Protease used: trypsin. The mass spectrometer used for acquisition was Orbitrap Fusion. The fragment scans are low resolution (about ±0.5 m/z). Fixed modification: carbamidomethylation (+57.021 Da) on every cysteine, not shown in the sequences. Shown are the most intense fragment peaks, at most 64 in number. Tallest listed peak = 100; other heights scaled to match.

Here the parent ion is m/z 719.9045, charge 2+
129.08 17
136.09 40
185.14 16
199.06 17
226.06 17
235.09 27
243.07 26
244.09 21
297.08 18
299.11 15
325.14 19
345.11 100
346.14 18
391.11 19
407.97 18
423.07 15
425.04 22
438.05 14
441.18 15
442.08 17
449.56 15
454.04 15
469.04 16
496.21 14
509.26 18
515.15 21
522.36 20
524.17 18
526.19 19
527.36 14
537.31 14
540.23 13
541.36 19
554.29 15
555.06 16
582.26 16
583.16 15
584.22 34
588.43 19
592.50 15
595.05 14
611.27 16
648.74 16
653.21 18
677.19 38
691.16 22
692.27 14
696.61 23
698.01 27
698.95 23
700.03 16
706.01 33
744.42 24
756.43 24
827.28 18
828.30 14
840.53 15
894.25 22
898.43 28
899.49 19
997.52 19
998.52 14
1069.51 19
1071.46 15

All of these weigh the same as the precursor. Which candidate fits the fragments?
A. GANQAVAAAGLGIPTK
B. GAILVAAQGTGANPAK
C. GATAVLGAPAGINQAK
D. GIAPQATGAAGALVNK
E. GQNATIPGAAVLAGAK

Best fit: A
The number of matched b and y ions is 12 for A, 3 for B, 3 for C, 2 for D and 3 for E.

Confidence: almost certain
Peak identities: b(2) or y(1)-H2O 129.08; b(3)-NH3 226.06; b(3) 243.07; y(3) 345.11; b(5)-NH3 425.04; b(5) 442.08; y(5) 515.15; b(6)-NH3 524.17; b(6) 541.36; a(7) 584.22; y(6)-NH3 611.27; y(8) 756.43; y(10) 898.43; y(10) 13C 899.49; y(11) 997.52; y(11) 13C 998.52